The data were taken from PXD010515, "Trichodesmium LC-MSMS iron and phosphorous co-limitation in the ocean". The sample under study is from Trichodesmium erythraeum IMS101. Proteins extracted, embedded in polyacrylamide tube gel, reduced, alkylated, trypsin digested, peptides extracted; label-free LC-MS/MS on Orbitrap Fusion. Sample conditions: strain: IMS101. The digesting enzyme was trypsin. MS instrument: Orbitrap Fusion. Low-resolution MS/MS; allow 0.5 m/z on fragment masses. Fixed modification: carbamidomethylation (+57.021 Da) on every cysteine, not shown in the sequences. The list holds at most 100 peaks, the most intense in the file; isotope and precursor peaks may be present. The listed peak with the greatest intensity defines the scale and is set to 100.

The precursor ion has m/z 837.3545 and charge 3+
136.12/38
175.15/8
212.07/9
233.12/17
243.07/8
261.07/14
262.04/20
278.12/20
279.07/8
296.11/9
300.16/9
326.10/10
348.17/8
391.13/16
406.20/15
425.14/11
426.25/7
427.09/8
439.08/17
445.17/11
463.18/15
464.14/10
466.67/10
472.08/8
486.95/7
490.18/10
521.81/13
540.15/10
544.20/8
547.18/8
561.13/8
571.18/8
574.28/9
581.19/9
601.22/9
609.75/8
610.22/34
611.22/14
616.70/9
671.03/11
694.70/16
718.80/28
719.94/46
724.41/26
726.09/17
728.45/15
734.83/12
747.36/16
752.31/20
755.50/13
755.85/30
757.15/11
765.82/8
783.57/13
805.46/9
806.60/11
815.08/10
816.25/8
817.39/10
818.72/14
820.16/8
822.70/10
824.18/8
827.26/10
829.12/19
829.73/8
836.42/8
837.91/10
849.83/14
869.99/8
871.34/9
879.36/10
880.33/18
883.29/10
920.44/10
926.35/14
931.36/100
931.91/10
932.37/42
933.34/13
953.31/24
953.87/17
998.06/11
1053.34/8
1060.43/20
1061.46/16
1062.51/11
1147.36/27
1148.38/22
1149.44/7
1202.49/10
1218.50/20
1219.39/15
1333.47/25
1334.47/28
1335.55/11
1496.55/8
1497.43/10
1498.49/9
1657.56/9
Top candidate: YNQTVFTCYDASEPSHFCQR (99%)
Mods: only the fixed ones | Elemental formula: C108H152N30O36S2 | Error: -0.4 ppm | Cleavages seen: 15 of 19 | Protein: Prolyl 4-hydroxylase, alpha subunit (Tery_2602, Q111M7) | Location: 10-29 | Protein's organism: Trichodesmium erythraeum | Neutral mass: 2509.042 Da | Residues the ladder does not order: Y1-N2, T4-V5, P14-S15, C18-Q19
Fragment matches: 175.15 y1; 463.18 y3; 610.22 y4; 747.36 y5; 931.36 y7; 1060.43 y8; 1147.36 y9; 574.28 y9^2; 1218.50 y10; 609.75 y10^2; 1333.47 y11; 1496.55 y12; 829.12 y13^2; 879.36 y14^2; 953.31 y15^2; 278.12 b2; 406.20 b3; 726.09 b12^2; 261.07 b2-NH3; 490.18 b4-NH3; 829.73 b14-H2O^2; 445.17 y3-H2O or y11^3; 136.12 imm Y; 611.22 y4 isotope; 1061.46 y8 isotope; 1148.38 y9 isotope; 1219.39 y10 isotope